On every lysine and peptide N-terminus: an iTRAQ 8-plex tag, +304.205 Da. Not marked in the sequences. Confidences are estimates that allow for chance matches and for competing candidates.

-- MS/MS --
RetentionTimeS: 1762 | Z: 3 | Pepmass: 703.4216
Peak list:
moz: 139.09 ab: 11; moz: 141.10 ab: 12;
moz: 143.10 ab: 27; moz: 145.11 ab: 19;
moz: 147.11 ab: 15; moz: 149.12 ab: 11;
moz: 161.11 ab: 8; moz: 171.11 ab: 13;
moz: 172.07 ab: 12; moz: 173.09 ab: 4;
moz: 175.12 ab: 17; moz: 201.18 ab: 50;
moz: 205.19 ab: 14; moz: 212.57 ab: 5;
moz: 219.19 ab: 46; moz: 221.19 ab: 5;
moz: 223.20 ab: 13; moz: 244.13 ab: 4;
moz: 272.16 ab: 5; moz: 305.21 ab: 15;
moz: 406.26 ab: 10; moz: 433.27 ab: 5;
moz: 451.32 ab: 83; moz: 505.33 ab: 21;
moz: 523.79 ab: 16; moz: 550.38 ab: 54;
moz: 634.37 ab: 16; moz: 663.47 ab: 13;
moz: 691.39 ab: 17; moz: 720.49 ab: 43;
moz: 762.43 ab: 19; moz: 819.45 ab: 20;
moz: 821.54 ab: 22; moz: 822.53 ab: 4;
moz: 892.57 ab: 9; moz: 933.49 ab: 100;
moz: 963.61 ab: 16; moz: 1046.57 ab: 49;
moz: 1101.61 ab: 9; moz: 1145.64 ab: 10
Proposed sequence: TVEGAGNIVAATGLVK 0.99
Mods: only the fixed ones; Elemental formula: C79[13C]14H162N24[15N]2O28; Monoisotopic mass: 2107.2462 Da; Backbone bonds with an ion: 15 of 15; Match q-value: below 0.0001; Neutral mass: 2107.243 Da; Stretches of unproven order: none
Peak identities: 933.49 [b7+], 451.32 [y1+], 550.38 [y2+], 1046.57 [b8+], 720.49 [y4+], 821.54 [y5+], 505.33 [b2+], 819.45 [b6+], 762.43 [b5+], 691.39 [b4+], 963.61 [y7+], 634.37 [b3+], 305.21 [whole tag], 171.11 [int. VA], 663.47 [y3+], 172.07 [int. GN], 406.26 [b1+], 1145.64 [b9+], 892.57 [y6+], 272.16 [int. TGL], 244.13 [int. AAT], 173.09 [int. AT]

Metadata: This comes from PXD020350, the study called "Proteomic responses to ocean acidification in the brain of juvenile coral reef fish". Sample species: Acanthochromis polyacanthus. Sample conditions: material: whole brain; time: juvenile, 5 weeks old; extract: protein, tryptic peptides, SCX fractionated; mixed channels: control and elevated CO2 (short-term, long-term, inter-generational) for sensitive and tolerant parental phenotypes. For digestion, trypsin was used. Which instrument? Q Exactive HF.